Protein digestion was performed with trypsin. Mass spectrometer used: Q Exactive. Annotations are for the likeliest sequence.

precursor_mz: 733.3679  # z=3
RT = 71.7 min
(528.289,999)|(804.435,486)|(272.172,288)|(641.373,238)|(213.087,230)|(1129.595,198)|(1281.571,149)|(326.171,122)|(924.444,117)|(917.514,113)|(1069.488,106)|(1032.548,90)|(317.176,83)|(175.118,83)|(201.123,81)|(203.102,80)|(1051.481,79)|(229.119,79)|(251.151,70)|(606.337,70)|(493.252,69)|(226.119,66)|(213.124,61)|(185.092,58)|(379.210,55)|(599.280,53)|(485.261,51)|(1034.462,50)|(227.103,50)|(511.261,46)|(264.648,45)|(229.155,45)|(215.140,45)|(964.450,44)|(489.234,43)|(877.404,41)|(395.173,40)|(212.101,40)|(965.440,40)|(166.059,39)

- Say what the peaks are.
  m/z 175.118: y1
m/z 528.289: y5
m/z 264.648: y5^2+
m/z 641.373: y6
m/z 804.435: y7
m/z 917.514: y8
m/z 1032.548: y9
m/z 1129.595: y10
m/z 251.151: b2
m/z 379.210: b3
m/z 493.252: b4
m/z 606.337: b5
m/z 1069.488: b10
m/z 1281.571: b12
m/z 511.261: y5-NH3
m/z 964.450: b9-H2O
m/z 965.440: b9-NH3
m/z 1051.481: b10-H2O
m/z 185.092: internal-SP
m/z 201.123: internal-ID-CO
m/z 213.087: internal-PD
m/z 226.119: internal-PQ
m/z 229.119: internal-ID
m/z 326.171: internal-PDI
m/z 489.234: internal-PDIY

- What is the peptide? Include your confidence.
  LHQNIDSSSSPDIYIPQAGR
Estimated confidence: 99%

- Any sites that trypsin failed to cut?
  No missed sites.

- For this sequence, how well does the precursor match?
  We calculate m/z 733.3661, so the error is +2.5 ppm.

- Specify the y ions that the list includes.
  y1, y5, y6, y7, y8, y9 and y10.

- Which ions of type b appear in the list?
  b2, b3, b4, b5, b10 and b12.